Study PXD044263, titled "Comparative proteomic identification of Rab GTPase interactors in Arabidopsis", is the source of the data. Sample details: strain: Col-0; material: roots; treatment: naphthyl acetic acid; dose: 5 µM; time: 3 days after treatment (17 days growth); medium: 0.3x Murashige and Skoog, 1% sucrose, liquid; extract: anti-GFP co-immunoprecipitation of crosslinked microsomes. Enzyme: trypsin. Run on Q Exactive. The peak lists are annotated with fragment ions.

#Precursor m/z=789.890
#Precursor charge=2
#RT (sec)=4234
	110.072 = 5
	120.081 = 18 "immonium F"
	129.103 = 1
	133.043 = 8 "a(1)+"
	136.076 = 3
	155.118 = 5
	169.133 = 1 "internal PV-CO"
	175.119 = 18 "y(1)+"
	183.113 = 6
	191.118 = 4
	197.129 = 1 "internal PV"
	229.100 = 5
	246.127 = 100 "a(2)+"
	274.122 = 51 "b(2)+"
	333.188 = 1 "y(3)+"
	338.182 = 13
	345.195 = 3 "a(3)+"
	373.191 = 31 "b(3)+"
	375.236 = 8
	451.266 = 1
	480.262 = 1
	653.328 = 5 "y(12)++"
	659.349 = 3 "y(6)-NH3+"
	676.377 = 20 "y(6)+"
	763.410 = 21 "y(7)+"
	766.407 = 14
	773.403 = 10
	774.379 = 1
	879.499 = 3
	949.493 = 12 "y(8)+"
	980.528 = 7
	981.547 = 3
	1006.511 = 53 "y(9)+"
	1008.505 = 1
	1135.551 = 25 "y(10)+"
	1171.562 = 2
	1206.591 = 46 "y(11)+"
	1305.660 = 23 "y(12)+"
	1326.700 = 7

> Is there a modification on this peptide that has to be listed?
Yes, it is modified: carbamidomethylation on C1.

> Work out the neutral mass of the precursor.
Result 1577.765 Da; calc: (m/z − 1.00728) × 2.

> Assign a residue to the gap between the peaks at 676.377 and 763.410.
Peak-to-peak difference 87.033; matches serine (S), residue mass 87.032.

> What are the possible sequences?
C(cam)LVAEGWSPVFASR, 99%

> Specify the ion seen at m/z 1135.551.
m/z 1135.551 is assigned as y(10)+, that is, the last 10 residues (EGWSPVFASR), charge 1+.

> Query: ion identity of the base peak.
At m/z 246.127: a(2)+, corresponding to the first 2 residues (CL), charge 1+, minus CO.